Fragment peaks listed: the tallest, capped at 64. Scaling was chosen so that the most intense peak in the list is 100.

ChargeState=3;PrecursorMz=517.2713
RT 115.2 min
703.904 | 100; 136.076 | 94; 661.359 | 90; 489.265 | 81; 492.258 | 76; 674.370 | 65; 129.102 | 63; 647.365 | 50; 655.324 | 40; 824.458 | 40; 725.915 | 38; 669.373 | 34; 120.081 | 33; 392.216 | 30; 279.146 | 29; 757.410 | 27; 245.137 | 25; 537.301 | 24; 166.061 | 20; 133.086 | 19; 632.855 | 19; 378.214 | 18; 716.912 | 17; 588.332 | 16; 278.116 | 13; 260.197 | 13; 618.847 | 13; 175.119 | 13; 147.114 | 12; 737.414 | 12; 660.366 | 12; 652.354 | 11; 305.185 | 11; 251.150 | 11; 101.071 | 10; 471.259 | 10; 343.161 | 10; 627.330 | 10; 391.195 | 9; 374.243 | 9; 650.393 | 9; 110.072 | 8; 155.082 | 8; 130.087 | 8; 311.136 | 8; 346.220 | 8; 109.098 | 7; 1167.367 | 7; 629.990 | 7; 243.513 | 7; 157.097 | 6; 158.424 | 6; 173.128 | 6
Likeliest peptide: [+27.9949]-HIVNYASSLYNLK
Estimated confidence: good, 90%
Error: -1.0 ppm; Intensity explained: 38%; Bonds covered: 12 of 12; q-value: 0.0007; Organism: Saccharomyces cerevisiae
Annotated peaks:
147.114 y_1
260.197 y_2
374.243 y_3
537.301 y_4
650.393 y_5
737.414 y_6
824.458 y_7
166.061 b_1
279.146 b_2
378.214 b_3
492.258 b_4
655.324 b_5
129.102 y_1-H2O
130.087 y_1-NH3
627.330 y_11-H2O²⁺
251.150 a_2
391.195 int. LYN
110.072 H immonium
136.076 Y immonium

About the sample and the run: Organism(s): Saccharomyces cerevisiae. Conditions of this sample: material: mitochondria. The protein sample was treated with trypsin for digestion. The mass spectrometer was Orbitrap Exploris 480.